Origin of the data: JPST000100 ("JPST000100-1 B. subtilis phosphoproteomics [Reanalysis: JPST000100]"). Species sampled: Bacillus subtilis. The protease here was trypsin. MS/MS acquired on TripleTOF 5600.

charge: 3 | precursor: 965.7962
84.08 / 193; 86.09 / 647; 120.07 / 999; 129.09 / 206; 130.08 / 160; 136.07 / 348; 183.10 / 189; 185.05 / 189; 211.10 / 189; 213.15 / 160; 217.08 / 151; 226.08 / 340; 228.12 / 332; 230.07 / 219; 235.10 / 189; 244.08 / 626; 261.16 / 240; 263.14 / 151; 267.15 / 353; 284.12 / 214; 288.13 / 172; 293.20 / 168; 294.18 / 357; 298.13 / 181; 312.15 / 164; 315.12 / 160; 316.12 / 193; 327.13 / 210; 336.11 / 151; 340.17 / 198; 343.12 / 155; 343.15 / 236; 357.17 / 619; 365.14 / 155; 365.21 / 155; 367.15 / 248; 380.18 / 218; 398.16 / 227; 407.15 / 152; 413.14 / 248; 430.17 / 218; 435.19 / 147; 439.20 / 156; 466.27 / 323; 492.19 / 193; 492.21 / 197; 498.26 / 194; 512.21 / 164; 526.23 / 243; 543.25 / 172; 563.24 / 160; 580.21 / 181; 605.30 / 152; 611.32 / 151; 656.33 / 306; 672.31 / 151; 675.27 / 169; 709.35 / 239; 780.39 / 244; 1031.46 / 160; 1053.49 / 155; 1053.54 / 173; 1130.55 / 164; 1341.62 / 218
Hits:
1) LNEWLGGDYVIFFSNSGSEANETAFK | strong, 90%
Modified residues: none | Chemical formula: C132H187N31O43 | Cleavages seen: 9 of 25 | Source protein: Uncharacterized aminotransferase YhxA (yhxA, P33189) | Species: Bacillus subtilis | Observed mass: 2894.367 Da | Order not fixed by the main ion series: L1-E3, G6-S16, G17-E19, N21-E22, F25-K26
Fragment ions:
- 294.18: y2
- 357.17: b3
- 365.21: y3
- 466.27: y4
- 526.23: b4-NH3
- 543.25: b4
- 656.33: b5
- 709.35: y6
- 780.39: y7
- 1031.46: b9-NH3
- 1053.49: y10